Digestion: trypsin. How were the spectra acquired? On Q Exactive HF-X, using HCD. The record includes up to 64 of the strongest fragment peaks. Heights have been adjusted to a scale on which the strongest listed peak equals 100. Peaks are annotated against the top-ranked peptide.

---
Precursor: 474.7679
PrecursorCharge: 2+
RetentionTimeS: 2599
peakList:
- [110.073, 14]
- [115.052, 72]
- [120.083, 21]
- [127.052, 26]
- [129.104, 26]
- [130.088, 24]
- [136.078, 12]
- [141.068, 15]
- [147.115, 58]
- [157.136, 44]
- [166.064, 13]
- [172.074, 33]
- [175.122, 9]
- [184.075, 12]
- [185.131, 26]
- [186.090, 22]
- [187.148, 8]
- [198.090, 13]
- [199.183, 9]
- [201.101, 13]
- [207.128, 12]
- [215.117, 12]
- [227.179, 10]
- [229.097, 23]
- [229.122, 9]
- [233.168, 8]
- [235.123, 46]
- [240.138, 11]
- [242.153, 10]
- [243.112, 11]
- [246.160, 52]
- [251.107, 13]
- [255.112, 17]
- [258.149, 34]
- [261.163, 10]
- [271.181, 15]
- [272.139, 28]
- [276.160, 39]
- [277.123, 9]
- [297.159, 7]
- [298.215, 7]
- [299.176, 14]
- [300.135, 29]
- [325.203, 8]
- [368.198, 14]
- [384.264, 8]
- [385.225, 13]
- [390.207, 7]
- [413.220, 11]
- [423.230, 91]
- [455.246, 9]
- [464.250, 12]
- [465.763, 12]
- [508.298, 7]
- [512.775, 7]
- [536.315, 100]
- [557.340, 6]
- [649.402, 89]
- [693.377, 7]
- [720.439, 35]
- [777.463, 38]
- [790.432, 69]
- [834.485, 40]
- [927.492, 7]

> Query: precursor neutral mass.
Subtract 1.00728 from the m/z and multiply the result by 2: 947.521 Da.

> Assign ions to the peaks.
y1	147.115
y2	276.160
y3	423.230
y4	536.315
y5	649.402
y5++	325.203
y6	720.439
y7	777.463
y8	834.485
b2	115.052
b3	172.074
b4	229.097
b5	300.135
b6	413.220
y1-H2O	129.104
y1-NH3	130.088
y2-H2O	258.149
b7-H2O	508.298
a4	201.101
a5	272.139
a6	385.225
precursor-H2O++	465.763
int. AL-CO	157.136
int. AL	185.131
int. GGA	186.090
int. LL-CO	199.183
int. LL	227.179
int. LF-CO	233.168
int. GAL	242.153
int. GGGA	243.112
int. LF	261.163
int. FE	277.123
int. ALL	298.215
int. GGAL	299.176
int. LFE	390.207
immonium F	120.083

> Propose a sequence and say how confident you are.
GGGGALLFEK
Match confidence: 0.99
Lower-ranked matches: n/a

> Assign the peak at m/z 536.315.
The peak at m/z 536.315 comes from y4, that is, the last 4 residues (LFEK), charge 1+.

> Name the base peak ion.
m/z: 536.315 | Ion: y4 | Description: the last 4 residues (LFEK), charge 1+

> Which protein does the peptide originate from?
Ribose-5-phosphate isomerase A (rpiA, A0A5E9H5K3, Carnobacterium divergens), residues 94 to 103; the same sequence is also encoded elsewhere (other genes: 2).